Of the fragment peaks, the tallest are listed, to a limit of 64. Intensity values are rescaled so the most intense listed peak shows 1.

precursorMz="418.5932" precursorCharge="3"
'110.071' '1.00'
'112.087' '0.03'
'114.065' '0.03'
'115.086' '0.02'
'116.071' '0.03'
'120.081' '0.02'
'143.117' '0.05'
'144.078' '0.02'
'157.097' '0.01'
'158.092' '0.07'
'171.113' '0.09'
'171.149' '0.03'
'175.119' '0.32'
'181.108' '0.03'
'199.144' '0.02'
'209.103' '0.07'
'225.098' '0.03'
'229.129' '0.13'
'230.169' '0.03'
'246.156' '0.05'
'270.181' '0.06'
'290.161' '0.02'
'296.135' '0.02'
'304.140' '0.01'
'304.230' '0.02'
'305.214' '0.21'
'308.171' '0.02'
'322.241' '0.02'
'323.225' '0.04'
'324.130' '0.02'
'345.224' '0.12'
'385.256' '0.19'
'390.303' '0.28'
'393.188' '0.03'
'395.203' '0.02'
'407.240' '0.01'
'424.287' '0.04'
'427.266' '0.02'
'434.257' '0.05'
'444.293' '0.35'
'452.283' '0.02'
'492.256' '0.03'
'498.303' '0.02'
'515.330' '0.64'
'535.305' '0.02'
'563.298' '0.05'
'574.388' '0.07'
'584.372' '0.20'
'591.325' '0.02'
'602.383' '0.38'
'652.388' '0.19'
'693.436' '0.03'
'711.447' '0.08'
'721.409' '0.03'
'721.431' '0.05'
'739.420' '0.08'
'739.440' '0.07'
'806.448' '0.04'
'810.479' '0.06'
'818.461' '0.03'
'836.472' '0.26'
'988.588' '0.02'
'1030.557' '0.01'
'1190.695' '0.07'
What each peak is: y1 (175.119) | y2 (246.156) | y3 (345.224) | y4 (444.293) | y5 (515.330) | y6 (652.388) | y7 (739.420) | y8 (836.472) | b3 (602.383) | b4 (739.440) | b5 (810.479) | y1-NH3 (158.092) | y2-NH3 (229.129) | y4-NH3 (427.266) | y5-NH3 (498.303) | y7-H2O (721.409) | y8-H2O (818.461) | b3-H2O (584.372) | b4-H2O (721.431) | a1 (390.303) | a3 (574.388) | a4 (711.447) | internal AV-CO (143.117) | internal AV (171.113) | internal VV-CO (171.149) | internal HA-CO (181.108) | internal VV (199.144) | internal HA (209.103) | internal SH (225.098) | internal AVV (270.181) | internal SHA (296.135) | internal HAV (308.171) | internal PSHA (393.188) | internal SHAV (395.203) | internal HAVV (407.240) | internal PSHAV (492.256) | internal PSHAVV (591.325) | immonium H (110.071) | immonium R-NH3 (112.087) | tag ion (305.214)
Proposed sequence: [TMTpro]-IPSHAVVAR
Chance of being right: 99%
Runners-up: none close
Modified residues: a TMTpro tag on the N-terminus
Molecular formula: C50[13C]7H97N15[15N]2O14
Matched intensity: 86%
Bond coverage: 8 of 8
Species: Mus musculus
Residues the ladder does not order: none

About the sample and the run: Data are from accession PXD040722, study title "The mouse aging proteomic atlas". The biological source of the sample is Mus musculus. Conditions of this sample: strain: C57BL/6J; genotype: wild type; mixed in run: ages 6, 15, 24 and 30 months. Proteins were cut into peptides with trypsin. The instrument used was Orbitrap Fusion Lumos.